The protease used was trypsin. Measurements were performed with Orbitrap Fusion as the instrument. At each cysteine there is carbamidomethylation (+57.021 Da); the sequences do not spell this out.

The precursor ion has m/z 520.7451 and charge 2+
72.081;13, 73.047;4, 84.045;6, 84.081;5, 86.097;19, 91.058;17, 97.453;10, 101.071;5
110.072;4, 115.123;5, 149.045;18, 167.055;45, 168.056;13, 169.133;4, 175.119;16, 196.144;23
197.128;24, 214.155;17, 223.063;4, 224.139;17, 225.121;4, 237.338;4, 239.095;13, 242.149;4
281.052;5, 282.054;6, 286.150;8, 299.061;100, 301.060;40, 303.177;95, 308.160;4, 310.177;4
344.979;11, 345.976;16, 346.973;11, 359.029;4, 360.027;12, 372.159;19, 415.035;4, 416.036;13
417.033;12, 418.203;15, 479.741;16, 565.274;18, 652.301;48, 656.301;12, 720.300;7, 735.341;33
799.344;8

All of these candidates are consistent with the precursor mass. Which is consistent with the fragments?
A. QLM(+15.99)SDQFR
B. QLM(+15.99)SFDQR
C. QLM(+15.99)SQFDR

QLM(+15.99)SFDQR, option B. Number of matched b and y ions: 5 for A, 7 for B and 5 for C.

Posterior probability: 99%
Marked peaks:
303.177	y2
652.301	y5
735.341	y6-CH4SO
86.097	Imm-L/I
372.159	b3-NH3
565.274	y4
214.155	a2
224.139	b2-H2O
175.119	y1
418.203	y3
286.150	y2-NH3
799.344	y6
720.300	b6-H2O
84.045	Imm-Q-NH3
101.071	a1
242.149	b2
225.121	b2-NH3